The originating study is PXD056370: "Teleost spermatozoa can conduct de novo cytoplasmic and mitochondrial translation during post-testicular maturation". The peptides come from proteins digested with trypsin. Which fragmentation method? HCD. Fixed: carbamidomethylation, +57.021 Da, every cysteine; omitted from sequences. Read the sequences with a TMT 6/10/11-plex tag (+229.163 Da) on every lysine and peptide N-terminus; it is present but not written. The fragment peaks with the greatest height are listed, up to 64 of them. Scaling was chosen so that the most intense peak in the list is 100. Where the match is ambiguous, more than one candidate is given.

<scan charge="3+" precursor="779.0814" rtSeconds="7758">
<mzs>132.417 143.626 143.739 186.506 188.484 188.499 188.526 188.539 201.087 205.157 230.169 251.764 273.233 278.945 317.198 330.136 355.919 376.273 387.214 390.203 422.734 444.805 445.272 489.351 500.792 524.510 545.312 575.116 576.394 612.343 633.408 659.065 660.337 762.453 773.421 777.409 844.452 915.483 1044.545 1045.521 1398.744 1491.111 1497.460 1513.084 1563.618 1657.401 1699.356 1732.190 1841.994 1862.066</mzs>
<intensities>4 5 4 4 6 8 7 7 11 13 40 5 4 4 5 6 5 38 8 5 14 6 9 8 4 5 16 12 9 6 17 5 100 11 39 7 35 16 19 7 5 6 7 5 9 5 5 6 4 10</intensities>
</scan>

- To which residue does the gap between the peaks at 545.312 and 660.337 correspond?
  Peak-to-peak difference 115.025; matches aspartate (D), residue mass 115.027.

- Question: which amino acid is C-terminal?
  Lysine, i.e. K.

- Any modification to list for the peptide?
  No, there is none to report.

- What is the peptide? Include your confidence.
  SLDDIAAELSSGNAEGSLK, firm, 99%

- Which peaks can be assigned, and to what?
  y1 +K 376.273
y2 +L 489.351
y3 +S 576.394
y4 +G 633.408
y5 +E 762.453
b1 +S 317.198
b3 +LD 545.312
b4 +D 660.337
b5 +I 773.421
b6 +A 844.452
b7 +A 915.483
b8 +E 1044.545
AE internal 201.087
SGNA internal 330.136
tag ion 230.169

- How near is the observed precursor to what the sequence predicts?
  Using the theoretical m/z of 779.0846, one obtains an error of -4.1 ppm.

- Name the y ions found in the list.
  y1, y2, y3, y4 and y5.

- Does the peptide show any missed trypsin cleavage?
  The peptide contains none.

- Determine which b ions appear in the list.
  b1, b3, b4, b5, b6, b7 and b8.